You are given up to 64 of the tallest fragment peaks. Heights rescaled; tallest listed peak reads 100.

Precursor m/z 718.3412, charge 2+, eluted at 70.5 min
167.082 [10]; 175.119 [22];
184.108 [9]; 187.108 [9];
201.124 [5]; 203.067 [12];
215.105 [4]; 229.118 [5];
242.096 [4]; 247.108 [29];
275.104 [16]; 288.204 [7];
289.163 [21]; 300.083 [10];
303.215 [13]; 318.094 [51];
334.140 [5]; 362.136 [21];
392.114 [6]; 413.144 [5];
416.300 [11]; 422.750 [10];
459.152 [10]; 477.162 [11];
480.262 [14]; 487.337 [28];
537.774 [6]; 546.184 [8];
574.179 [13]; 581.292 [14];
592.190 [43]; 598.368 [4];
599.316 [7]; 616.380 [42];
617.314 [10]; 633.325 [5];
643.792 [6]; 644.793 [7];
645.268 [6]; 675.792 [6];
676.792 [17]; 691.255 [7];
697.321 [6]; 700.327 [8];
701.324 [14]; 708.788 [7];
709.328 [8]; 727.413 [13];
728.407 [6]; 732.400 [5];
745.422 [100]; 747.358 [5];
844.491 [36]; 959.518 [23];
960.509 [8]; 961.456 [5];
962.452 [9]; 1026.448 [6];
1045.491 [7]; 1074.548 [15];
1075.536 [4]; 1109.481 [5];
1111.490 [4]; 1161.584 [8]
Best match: [Gln->pyro-Glu]-QYSDDVEEALRK
Posterior probability: 0.99
PTMs: cyclisation to pyroglutamate on the N-terminus | Error: +3.6 ppm | Share of listed intensity explained: 70% | Measured neutral mass: 1434.668 Da
Interpreted peaks: 187.108 = internal-DV-28 | 201.124 = internal-VE-28 | 203.067 = internal-SD | 215.105 = internal-DV | 229.118 = internal-VE | 247.108 = a_2 | 275.104 = b_2 | 300.083 = internal-SDD-18 | 303.215 = y_2 | 318.094 = internal-SDD | 334.140 = a_3 | 362.136 = b_3 | 416.300 = y_3 | 422.750 = y_7^2 | 459.152 = b_4-18 | 477.162 = b_4 | 480.262 = y_8^2 | 487.337 = y_4 | 537.774 = y_9^2 | 574.179 = b_5-18 | 581.292 = y_10^2 | 592.190 = b_5 | 598.368 = y_5-18 | 616.380 = y_5 | 691.255 = b_6 | 709.328 = prec-18^2 | 727.413 = y_6-18 | 745.422 = y_6 | 844.491 = y_7 | 959.518 = y_8 | 1074.548 = y_9 | 1161.584 = y_10

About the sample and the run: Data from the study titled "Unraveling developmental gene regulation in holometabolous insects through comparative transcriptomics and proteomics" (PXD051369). The biological source of the sample is Bombyx mori. Sample conditions: material: whole animal; time: pupa, day 3 post-pupation; stage: pupa. The proteins had been digested by trypsin. The instrument in this experiment was Orbitrap Exploris 480; ions were fragmented by HCD.